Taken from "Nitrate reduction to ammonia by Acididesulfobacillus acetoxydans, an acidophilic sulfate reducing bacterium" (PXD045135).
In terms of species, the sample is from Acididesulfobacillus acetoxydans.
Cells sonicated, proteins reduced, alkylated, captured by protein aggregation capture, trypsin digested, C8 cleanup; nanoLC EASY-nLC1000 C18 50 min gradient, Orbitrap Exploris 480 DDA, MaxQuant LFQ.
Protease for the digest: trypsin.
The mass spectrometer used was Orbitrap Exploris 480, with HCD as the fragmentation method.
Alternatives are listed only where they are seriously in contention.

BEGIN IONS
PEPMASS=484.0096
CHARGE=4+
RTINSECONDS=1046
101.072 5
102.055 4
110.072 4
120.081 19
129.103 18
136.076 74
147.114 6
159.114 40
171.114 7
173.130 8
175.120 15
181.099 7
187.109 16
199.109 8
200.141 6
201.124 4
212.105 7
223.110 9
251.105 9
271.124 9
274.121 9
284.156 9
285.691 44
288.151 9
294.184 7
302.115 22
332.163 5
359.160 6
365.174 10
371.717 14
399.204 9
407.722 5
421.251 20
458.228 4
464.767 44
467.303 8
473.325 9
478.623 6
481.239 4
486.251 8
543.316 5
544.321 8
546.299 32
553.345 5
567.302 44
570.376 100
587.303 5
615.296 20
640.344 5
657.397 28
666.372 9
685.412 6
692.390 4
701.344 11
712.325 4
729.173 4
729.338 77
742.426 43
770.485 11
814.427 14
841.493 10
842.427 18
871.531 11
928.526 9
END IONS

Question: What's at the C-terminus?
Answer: Residue: arginine (R).

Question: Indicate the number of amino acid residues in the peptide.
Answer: Peptide length = 17 residues.

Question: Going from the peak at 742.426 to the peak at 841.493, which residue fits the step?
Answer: Delta = 99.067; match: valine (V) (residue mass 99.068).

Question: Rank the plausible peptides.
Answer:
  MRPTENIYSVGDPGKIR 99%

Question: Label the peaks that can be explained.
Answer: 570.376 y5, 729.338 b6, 136.076 immonium Y, 285.691 y5²⁺, 464.767 y9²⁺, 742.426 y7, 159.114 int(SV-CO), 546.299 y10²⁺, 421.251 y8²⁺, 615.296 b5, 842.427 b7, 187.109 int(SV), 175.120 y1, 814.427 y15-H2O²⁺, 371.717 y7²⁺, 701.344 a6, 841.493 y8, 365.174 b6²⁺, 473.325 y4, 251.105 int(YS), 928.526 y9, 223.110 int(YS-CO), 271.124 b2-NH3, 288.151 b2, 199.109 int(PT), 486.251 b4, 181.099 int(PT-H2O), 171.114 int(PT-CO), 359.160 int(SVGD), 200.141 y3-NH3²⁺, 587.303 a5, 553.345 y5-NH3, 458.228 int(TENI), 102.055 immonium E